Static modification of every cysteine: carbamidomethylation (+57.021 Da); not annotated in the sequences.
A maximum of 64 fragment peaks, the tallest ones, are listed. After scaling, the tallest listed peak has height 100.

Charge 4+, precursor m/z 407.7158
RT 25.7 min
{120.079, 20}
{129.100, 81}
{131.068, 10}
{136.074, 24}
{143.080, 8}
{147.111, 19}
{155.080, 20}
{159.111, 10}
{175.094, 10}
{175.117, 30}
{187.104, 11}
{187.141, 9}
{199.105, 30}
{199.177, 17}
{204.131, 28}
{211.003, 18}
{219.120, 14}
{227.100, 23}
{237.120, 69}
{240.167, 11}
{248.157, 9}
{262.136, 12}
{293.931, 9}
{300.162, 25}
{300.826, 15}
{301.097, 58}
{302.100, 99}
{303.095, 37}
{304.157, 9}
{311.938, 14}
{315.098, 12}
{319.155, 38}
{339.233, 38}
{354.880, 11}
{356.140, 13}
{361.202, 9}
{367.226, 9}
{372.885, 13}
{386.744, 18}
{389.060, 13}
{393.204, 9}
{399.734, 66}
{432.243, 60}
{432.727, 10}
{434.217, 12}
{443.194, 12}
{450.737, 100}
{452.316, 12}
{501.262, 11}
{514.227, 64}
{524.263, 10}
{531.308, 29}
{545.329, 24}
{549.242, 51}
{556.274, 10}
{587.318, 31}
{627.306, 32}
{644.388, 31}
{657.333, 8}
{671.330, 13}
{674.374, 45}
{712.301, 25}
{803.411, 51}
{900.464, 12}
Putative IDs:
1. ANRGDLTPEELKER | 99%
Modified residues: none; Molecular formula: C67H114N22O25; Monoisotopic mass: 1626.8325 Da; Precursor error: +0.9 ppm; Matched intensity: 26%; Backbone bonds with an ion: 8 of 13; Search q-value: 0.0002
Peak identities:
450.737  y7++
514.227  b5+
803.411  y6+
674.374  y5+
627.306  b6+
175.117  y1+
545.329  y4+
300.826  y7+++
356.140  internal PEE
443.194  internal NRGD
900.464  y7+
501.262  y8++
393.204  y6-H2O++
304.157  y2+

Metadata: The sample was sourced from Arabidopsis thaliana. The sample was digested using trypsin. Mass spectrometer: Orbitrap Exploris 480. Fragmentation method: HCD.